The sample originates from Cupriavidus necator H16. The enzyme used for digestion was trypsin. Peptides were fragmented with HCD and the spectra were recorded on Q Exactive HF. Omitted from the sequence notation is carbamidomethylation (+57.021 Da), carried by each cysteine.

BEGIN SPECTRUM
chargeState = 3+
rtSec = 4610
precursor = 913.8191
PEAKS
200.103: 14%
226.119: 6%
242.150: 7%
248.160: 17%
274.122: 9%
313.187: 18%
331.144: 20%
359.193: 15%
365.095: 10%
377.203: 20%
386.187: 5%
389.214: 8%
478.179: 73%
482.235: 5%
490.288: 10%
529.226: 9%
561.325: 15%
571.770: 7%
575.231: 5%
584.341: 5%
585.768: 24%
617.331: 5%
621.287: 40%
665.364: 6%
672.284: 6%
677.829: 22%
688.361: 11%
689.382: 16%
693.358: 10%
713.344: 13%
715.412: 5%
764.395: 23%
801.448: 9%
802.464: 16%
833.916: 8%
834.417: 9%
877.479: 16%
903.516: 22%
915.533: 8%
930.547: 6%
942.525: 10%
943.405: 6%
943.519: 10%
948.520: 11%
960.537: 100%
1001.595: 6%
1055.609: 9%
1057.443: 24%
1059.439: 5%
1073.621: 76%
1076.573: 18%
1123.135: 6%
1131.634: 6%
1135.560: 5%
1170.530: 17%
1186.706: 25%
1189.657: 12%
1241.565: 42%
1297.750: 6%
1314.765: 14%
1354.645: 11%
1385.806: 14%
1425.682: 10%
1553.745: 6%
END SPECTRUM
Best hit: ICGM[+15.9949]PPPSSGGIAIAQILGTLQALETK (near certain, 99%)
Mods: oxidation on M4; Chemical formula: C119H203N31O38S2; Monoisotopic mass: 2738.4347 Da; Precursor error: +0.3 ppm; Organism: Cupriavidus necator; Observed mass: 2738.435 Da; Order taken from the database: I1-C2, P7-S9, T26-K27
Labelled peaks:
200.103: internal AQ
242.150: internal QI
248.160: y2
274.122: b2
313.187: internal IAQ
331.144: b3
359.193: y3-H2O
365.095: internal CGM[+15.9949]
377.203: y3
478.179: b4
490.288: y4
561.325: y5
575.231: b5
672.284: b6
689.382: y6
802.464: y7
903.516: y8
943.405: b9
943.519: y9-NH3
960.537: y9
1055.609: y10-H2O
1057.443: b11
1073.621: y10
1123.135: y23-NH3^2+
1131.634: y23^2+
1170.530: b12
1186.706: y11
1241.565: b13
1297.750: y12-NH3
1314.765: y12
1354.645: b14
1385.806: y13
1425.682: b15
1553.745: b16